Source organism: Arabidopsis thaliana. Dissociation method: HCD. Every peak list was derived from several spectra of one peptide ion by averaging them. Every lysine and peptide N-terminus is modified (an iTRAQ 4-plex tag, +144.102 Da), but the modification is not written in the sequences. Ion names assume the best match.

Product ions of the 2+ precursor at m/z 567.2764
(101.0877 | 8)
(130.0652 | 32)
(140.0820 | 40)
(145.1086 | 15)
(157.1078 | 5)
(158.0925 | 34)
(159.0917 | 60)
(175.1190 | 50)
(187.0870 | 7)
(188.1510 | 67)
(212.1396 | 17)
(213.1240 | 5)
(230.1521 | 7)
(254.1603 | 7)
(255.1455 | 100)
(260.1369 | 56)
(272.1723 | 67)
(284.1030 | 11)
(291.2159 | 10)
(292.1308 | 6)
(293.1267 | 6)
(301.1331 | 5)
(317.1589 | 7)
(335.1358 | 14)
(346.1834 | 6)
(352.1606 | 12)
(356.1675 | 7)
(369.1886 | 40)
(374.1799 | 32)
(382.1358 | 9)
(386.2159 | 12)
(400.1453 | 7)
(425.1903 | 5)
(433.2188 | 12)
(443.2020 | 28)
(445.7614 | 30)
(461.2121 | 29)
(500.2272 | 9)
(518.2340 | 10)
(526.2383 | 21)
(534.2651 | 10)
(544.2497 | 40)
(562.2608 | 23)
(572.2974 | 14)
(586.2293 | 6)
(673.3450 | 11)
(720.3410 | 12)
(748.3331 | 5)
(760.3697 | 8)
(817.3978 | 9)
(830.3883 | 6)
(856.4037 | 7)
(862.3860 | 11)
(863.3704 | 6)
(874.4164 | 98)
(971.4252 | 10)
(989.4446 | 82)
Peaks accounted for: 175.12 -> y1 +R; 272.17 -> y2 +P; 386.22 -> y3 +N; 572.30 -> y4 +W; 673.35 -> y5 +T; 760.37 -> y6 +S; 817.40 -> y7 +G; 874.42 -> y8 +G; 260.14 -> b1 +D; 317.16 -> b2 +G; 374.18 -> b3 +G; 461.21 -> b4 +S; 562.26 -> b5 +T; 748.33 -> b6 +W; 862.39 -> b7 +N; 157.11 -> y1-H2O; 158.09 -> y1-NH3; 254.16 -> y2-H2O; 255.15 -> y2-NH3; 369.19 -> y3-NH3; 856.40 -> y8-H2O; 356.17 -> b3-H2O; 443.20 -> b4-H2O; 544.25 -> b5-H2O; 346.18 -> a3; 433.22 -> a4; 534.27 -> a5; 720.34 -> a6; 301.13 -> internal WN; 159.09 -> Imm-W; 145.11 -> tag ion
First choice: DGGSTWNPR
Assignment confidence: 0.99
Modifications: only the fixed ones; Monoisotopic mass: 1132.5383 Da; Explained intensity: 65%; Backbone bonds with an ion: 8 of 8; Organism: Arabidopsis thaliana